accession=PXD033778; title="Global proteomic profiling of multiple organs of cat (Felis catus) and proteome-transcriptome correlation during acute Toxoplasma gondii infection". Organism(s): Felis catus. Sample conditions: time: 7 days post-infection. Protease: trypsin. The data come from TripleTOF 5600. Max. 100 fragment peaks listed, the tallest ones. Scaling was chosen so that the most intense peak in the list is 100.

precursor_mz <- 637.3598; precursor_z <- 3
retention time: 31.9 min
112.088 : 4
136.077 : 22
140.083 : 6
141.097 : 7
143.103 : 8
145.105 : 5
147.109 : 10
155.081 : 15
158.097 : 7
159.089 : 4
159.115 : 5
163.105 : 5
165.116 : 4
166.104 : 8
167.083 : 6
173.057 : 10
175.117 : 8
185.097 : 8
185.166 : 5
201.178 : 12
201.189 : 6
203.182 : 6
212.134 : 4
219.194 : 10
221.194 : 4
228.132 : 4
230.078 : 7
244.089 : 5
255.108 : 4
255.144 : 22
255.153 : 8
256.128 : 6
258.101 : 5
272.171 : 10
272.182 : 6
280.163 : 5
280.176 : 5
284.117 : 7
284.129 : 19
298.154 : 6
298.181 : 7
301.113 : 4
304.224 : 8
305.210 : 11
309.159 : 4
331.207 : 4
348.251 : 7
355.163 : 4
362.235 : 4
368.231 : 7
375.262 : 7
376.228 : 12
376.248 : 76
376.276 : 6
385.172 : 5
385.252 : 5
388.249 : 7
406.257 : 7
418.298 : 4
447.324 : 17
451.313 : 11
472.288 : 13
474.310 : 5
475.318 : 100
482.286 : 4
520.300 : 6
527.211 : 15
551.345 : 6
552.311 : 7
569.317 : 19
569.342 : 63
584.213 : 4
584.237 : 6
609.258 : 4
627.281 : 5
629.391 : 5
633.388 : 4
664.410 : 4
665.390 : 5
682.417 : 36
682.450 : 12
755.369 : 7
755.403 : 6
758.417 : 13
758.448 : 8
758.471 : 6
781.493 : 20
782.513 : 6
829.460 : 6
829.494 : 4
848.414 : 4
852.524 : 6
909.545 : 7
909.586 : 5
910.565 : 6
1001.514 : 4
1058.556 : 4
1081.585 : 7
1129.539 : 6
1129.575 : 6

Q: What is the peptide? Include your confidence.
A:
  [iTRAQ8plex]-AVPGEAGDGAVLPSLPR, probability 0.99

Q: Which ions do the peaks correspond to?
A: 112.088 immonium R-NH3, 155.081 int PG, 173.057 int GD, 175.117 y1, 228.132 y4-NH3++, 230.078 int GDG, 244.089 int AGD, 255.144 y2-NH3, 272.171 y2, 301.113 int AGDG, 305.210 cleaved tag, 348.251 a1, 368.231 y3-NH3, 376.248 b1, 385.252 y3, 447.324 a2, 472.288 y4, 475.318 b2, 527.211 int PGEAGD, 552.311 y5-NH3, 569.342 y5, 629.391 b4, 664.410 y6-H2O, 665.390 y6-NH3, 682.417 y6, 758.448 b5, 781.493 y7, 829.460 b6, 852.524 y8, 909.545 y9, 1001.514 b8, 1058.556 b9, 1081.585 y11, 1129.575 b10